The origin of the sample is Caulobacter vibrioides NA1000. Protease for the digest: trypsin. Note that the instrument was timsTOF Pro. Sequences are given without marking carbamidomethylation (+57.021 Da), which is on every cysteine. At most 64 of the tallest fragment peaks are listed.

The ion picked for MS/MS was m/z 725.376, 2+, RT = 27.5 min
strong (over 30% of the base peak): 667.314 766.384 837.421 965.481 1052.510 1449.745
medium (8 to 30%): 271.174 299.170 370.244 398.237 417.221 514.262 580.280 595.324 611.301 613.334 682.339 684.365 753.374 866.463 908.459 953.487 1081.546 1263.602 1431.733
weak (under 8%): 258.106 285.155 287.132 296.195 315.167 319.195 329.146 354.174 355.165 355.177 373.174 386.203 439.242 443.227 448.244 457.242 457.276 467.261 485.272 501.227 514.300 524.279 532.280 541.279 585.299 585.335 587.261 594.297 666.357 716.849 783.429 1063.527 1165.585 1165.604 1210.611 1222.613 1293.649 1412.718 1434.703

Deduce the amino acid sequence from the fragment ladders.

Taking the precursor at m/z 725.376 with its charge of 2+, we get a neutral mass of 1448.737 Da.

Reading from the C-terminal end, the y series starts at water plus a proton (19.018):
y? 417.221: +398.203 = a gap of unknown composition
y? 580.280: +163.059 = Y
y? 667.314: +87.034 = S
y? 766.384: +99.070 = V
y? 837.421: +71.037 = A
y? 908.459: +71.038 = A
y? 965.481: +57.022 = G
y? 1052.510: +87.029 = S
y? 1165.604: +113.094 = L/I
y? 1222.613: +57.009 = G
y? 1293.649: +71.036 = A
Spacing between the final y ion and MH+: 156.10 = a gap (could be R, or G + V, in either order)

With a proton (1.007) as the starting point, the b ladder from the N-terminus reads:
b? 285.155: +284.148 = a gap (could be Q + R, in either order)
b? 398.237: +113.082 = L/I
b? 485.272: +87.035 = S
b? 613.334: +128.062 = a gap (could be Q, or A + G, in either order)
b? 684.365: +71.031 = A
b? 783.429: +99.064 = V

Together the steps give [156.10]AGLSGAAVSY[398.203], with each open stretch written as its mass. Leu and Ile weigh the same, so both are written L.

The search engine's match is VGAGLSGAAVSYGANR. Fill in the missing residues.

The gap of 156.10 is VG, calculated 156.090.
The gap of 398.203 is GANR, calculated 398.203.
The peptide's calculated mass is 1448.737 Da.

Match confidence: 99%
Interpreted peaks:
* 417.221 = y4+
* 580.280 = y5+
* 667.314 = y6+
* 766.384 = y7+
* 837.421 = y8+
* 908.459 = y9+
* 965.481 = y10+
* 1052.510 = y11+
* 1165.604 = y12+
* 1222.613 = y13+
* 1293.649 = y14+
* 285.155 = b4+
* 398.237 = b5+
* 485.272 = b6+
* 613.334 = b8+
* 684.365 = b9+
* 783.429 = b10+
* 467.261 = b6-H2O+
* 524.279 = b7-H2O+
* 595.324 = b8-H2O+
* 666.357 = b9-H2O+
* 370.244 = a5+
* 457.276 = a6+
* 585.335 = a8+
* 716.849 = precursor-NH3++
* 1449.745 = precursor+
* 287.132 = SGAA internal
* 299.170 = GAGL internal
* 315.167 = GLSG internal